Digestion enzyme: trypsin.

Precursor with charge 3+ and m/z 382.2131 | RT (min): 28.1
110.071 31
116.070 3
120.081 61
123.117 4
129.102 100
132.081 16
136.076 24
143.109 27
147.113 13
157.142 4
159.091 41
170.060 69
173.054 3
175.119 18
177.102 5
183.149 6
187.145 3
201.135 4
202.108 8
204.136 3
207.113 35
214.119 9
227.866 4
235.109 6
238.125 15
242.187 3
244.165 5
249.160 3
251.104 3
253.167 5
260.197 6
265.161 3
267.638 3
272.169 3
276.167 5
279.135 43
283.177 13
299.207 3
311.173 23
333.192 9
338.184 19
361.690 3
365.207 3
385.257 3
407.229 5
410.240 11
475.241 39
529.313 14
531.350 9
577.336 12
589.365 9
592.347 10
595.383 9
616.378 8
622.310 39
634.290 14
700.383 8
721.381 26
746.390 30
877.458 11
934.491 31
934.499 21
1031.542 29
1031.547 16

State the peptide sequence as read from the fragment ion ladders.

Given a precursor m/z of 382.2131 and a charge of 3+, the neutral mass equals 1143.617 Da.

y series from the C-terminal end, starting value H2O + H+ (19.018):
y1 175.119: +156.101 = R
y2 338.184: +163.065 = Y
y3 475.241: +137.057 = H
y4 622.310: +147.069 = F
y5 721.381: +99.071 = V
y7 877.458: +156.077 = possibly G + V
y8 934.491: +57.033 = G
y9 1031.542: +97.051 = P
Delta mass, final y ion to intact peptide (MH+): 113.08 = L/I

The steps fix LPG{156.077}VFHYR, where a mass stands for residues that they leave open. Read L as L or I.

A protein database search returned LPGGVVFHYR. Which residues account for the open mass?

156.077 = GV (calculated 156.090)
The whole peptide comes to 1143.619 Da, against 1143.617 measured.

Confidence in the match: near certain
Identified fragments: imm H = 110.071 | imm F = 120.081 | imm Y = 136.076 | y1 = 175.119 | a2 = 183.149 | internal GGV = 214.119 | y3++ = 238.125 | internal PGGV = 311.173 | y2 = 338.184 | internal PGGVV = 410.240 | y3 = 475.241 | y4 = 622.310 | y5 = 721.381 | y7 = 877.458 | y8 = 934.491 | y9 = 1031.542